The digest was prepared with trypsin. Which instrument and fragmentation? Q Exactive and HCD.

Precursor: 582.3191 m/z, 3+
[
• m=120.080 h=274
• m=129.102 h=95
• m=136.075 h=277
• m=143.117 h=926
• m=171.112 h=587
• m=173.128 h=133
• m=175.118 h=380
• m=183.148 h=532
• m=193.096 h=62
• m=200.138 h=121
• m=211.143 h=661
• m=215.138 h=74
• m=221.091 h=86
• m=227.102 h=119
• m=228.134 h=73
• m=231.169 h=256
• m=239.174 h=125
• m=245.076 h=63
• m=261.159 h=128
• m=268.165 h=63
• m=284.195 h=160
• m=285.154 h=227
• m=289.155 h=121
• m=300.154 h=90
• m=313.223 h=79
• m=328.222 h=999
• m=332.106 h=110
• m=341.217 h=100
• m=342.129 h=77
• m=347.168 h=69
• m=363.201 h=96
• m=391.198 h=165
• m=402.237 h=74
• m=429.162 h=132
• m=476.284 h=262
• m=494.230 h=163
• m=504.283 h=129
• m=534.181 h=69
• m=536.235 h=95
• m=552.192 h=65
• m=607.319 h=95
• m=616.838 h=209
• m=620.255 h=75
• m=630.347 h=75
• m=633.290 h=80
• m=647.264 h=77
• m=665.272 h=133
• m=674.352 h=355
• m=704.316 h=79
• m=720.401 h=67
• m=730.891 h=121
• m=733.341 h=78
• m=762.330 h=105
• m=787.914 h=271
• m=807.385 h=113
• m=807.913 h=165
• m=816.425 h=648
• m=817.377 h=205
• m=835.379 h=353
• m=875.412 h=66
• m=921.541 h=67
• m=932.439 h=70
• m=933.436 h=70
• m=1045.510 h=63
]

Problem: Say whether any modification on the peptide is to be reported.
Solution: No, none to report.

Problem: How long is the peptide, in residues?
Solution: It contains 15 residues.

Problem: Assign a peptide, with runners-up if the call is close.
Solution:
1. LGNIDQIRDILFGDR (confidence 0.99)

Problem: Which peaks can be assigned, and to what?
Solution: imm. F = 120.080; a2 = 143.117; b2 = 171.112; y1 = 175.118; b3 = 285.154; y3 = 347.168; y4 = 494.230; y5 = 607.319; y10^2 = 616.838; y11^2 = 674.352; y6 = 720.401; y12^2 = 730.891; y13^2 = 787.914; y14-NH3^2 = 807.913; y14^2 = 816.425

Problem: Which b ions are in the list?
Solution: b2 and b3.

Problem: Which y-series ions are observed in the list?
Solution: y1, y3, y4, y5, y6, y10, y11, y12, y13 and y14.